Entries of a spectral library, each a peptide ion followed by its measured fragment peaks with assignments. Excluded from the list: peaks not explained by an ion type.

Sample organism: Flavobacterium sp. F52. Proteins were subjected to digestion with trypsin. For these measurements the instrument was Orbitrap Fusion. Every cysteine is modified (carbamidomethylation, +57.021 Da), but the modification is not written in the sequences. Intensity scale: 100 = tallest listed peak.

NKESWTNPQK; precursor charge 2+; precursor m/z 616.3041
226.12 13 b(2)-NH3
354.17 17 b(3)-H2O
372.19 27 b(3)
372.22 89 y(3)
469.24 26 y(4)-NH3
486.26 25 y(4)
559.28 23 y(9) 2+
587.31 41 y(5)
607.30 52 precursor-H2O 2+
607.79 97 precursor-NH3 2+
728.33 10 b(6)-H2O
746.34 19 b(6)
773.39 28 y(6)
843.36 13 b(7)-NH3
860.42 97 y(7)
989.46 100 y(8)
Posterior probability: 99%

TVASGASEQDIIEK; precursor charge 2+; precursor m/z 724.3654
272.16 43 b(3)
276.16 21 y(2)
341.19 11 b(4)-H2O
359.19 18 b(4)
389.24 51 y(3)
398.21 11 b(5)-H2O
416.21 15 b(5)
469.24 32 b(6)-H2O
487.25 7 b(6)
502.32 10 y(4)
545.27 23 y(10) 2+
556.27 6 b(7)-H2O
579.78 8 y(11)-H2O 2+
588.79 23 y(11) 2+
615.30 41 y(12)-H2O 2+
617.35 17 y(5)
624.31 97 y(12) 2+
664.84 6 y(13)-H2O 2+
665.33 7 y(13)-NH3 2+
673.84 6 y(13) 2+
715.36 48 precursor-H2O 2+
715.86 68 precursor-NH3 2+
745.40 31 y(6)
814.37 6 b(9)-NH3
874.44 28 y(7)
944.47 5 y(8)-NH3
961.48 100 y(8)
1032.52 40 y(9)
1059.49 6 b(11)
1089.54 66 y(10)
1176.57 70 y(11)
1247.61 62 y(12)
1248.61 64 y(12) 13C
Posterior probability: 99%